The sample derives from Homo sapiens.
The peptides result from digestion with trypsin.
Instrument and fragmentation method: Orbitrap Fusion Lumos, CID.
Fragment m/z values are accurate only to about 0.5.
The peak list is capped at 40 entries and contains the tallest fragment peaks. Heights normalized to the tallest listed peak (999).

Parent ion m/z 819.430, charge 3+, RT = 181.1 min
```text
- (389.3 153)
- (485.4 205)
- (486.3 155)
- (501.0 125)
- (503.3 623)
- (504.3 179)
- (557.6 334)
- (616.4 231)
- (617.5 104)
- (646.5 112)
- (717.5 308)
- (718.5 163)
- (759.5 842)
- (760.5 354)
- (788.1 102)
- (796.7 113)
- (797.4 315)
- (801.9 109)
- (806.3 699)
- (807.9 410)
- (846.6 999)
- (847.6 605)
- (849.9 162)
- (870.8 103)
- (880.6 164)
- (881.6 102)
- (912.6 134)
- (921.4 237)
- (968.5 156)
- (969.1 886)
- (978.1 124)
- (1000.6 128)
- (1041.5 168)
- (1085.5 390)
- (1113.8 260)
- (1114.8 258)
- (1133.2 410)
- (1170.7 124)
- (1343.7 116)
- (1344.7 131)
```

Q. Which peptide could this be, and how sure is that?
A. [TMT6plex]-MIATISPGISSC[Carbamidomethyl]EYTLNTLR [near certain]

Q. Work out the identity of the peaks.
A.
  389.3 y3
  503.3 y4
  616.4 y5
  717.5 y6
  880.6 y7
  1343.7 y11
  806.3 y14 2+
  849.9 y15 2+
  646.5 b4
  759.5 b5
  846.6 b6
  1000.6 b8
  501.0 b8 2+
  1113.8 b9
  557.6 b9 2+
  870.8 b14 2+
  921.4 b15 2+
  1085.5 b18 2+
  485.4 y4-H2O
  968.5 b16-H2O 2+
  504.3 y4 13C
  617.5 y5 13C
  718.5 y6 13C
  760.5 b5 13C
  847.6 b6 13C
  881.6 y7 13C

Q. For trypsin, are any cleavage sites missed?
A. No, none.

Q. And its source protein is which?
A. Kinesin-like protein KIF2C (KIF2C, Q99661), residues 561 to 580.

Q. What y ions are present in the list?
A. y3, y4, y5, y6, y7, y11, y14 and y15.

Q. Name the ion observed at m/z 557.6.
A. m/z 557.6 corresponds to b9 2+, i.e. the first 9 residues (MIATISPGI), charge 2+.